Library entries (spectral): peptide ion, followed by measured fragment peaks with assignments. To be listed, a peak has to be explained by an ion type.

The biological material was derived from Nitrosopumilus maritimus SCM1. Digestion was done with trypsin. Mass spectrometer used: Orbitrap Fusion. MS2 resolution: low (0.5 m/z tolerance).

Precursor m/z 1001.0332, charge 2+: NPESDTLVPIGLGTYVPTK
147.11 3 y1
195.16 4 b2-NH3
212.13 8 b2
324.16 8 b3-NH3
341.25 11 b3
345.19 24 y3
411.17 6 b4-NH3
428.20 6 b4
444.31 6 y4
526.23 5 b5-NH3
543.26 9 b5
607.36 3 y5
616.32 3 a6
626.20 6 b6-H2O
627.31 7 b6-NH3
644.28 14 b6
645.30 5 b6 M+1
729.40 5 a7
739.40 17 b7-H2O
757.40 16 b7
758.27 9 b7 M+1
765.47 7 y7
838.48 8 b8-H2O
839.42 10 b8-NH3
840.40 5 b8-NH3 M+1
856.45 22 b8
857.45 12 b8 M+1
935.55 12 y9
1145.69 100 y11
1244.76 19 y12
1357.84 7 y13
1358.81 5 y13 M+1
1458.97 5 y14
1459.92 5 y14 M+1
1660.96 6 y16
1661.98 7 y16 M+1
P(correct): 0.99

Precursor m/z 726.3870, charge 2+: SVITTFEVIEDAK
129.15 6 y1-H2O
147.15 5 y1
159.09 63 a2
187.11 69 b2
201.13 4 y2-NH3
218.17 13 y2
300.20 19 b3
316.17 5 y3-NH3
333.21 12 y3
383.29 9 b4-H2O
401.27 10 b4
444.23 5 y4-H2O
462.29 23 y4
463.29 6 y4 M+1
484.32 11 b5-H2O
575.38 27 y5
576.37 6 y5 M+1
631.38 4 b6-H2O
674.43 26 y6
675.38 7 y6 M+1
760.46 7 b7-H2O
785.47 4 y7-H2O
803.48 35 y7
804.44 13 y7 M+1
859.52 7 b8-H2O
860.49 5 b8-H2O M+1
950.58 62 y8
951.52 24 y8 M+1
1051.60 51 y9
1052.56 32 y9 M+1
1134.63 6 y10-H2O
1152.68 100 y10
1153.61 55 y10 M+1
1265.70 39 y11
1266.74 22 y11 M+1
P(correct): 0.99

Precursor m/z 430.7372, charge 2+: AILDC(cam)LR
157.16 84 a2
175.14 9 y1
185.16 19 b2
271.21 3 y2-NH3
288.29 4 y2
298.22 3 b3
448.33 30 y3
449.32 6 y3 M+1
546.33 3 y4-NH3
563.34 42 y4
564.33 11 y4 M+1
659.39 4 y5-NH3
660.35 1 y5-NH3 M+1
676.43 100 y5
677.36 37 y5 M+1
789.48 2 y6
790.42 1 y6 M+1
P(correct): 0.99

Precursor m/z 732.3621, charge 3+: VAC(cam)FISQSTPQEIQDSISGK
143.14 9 a2
147.10 10 y1
171.10 14 b2
204.17 19 y2
291.20 37 y3
303.14 8 a3
331.21 29 b3
387.22 14 y4-NH3
404.25 10 y4
450.22 11 a4
478.26 17 b4
491.36 18 y5
563.36 14 a5
591.38 28 b5
601.38 90 y11²⁺
606.39 26 y6
607.40 8 y6 M+1
660.35 8 b6-H2O
678.37 8 b6
716.45 8 y7-H2O
717.40 22 y7-NH3
718.36 11 y7-NH3 M+1
734.40 48 y7
735.44 20 y7 M+1
806.43 10 b7
847.48 42 y8
848.51 16 y8 M+1
875.46 9 b8-H2O
893.39 7 b8
958.53 9 y9-H2O
976.51 51 y9
977.55 34 y9 M+1
1087.54 9 y10-NH3
1088.61 7 y10-NH3 M+1
1104.62 11 y10
1105.53 7 y10 M+1
1201.64 100 y11
1202.70 67 y11 M+1
P(correct): 0.99

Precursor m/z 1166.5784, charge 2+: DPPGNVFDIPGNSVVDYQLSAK
185.12 19 a2
213.05 15 b2
367.28 15 b4
481.27 9 b5
546.38 10 y5
580.34 19 b6
689.47 9 y13²⁺
709.37 16 b7-H2O or y6
727.39 16 b7
824.49 13 y7
842.48 15 b8
923.52 13 y8
955.54 76 b9
1060.57 14 y20²⁺
1109.06 11 y21²⁺
1109.60 22 y10 or b11
1223.62 12 b12 or y11
1310.58 11 b13
1360.74 9 y13-NH3
1377.75 100 y13
1378.77 52 y13 M+1
1490.79 14 y14 or b15-H2O
1588.83 9 y15-NH3
1605.85 12 y15 or b16-H2O
1752.86 10 y16
P(correct): 0.99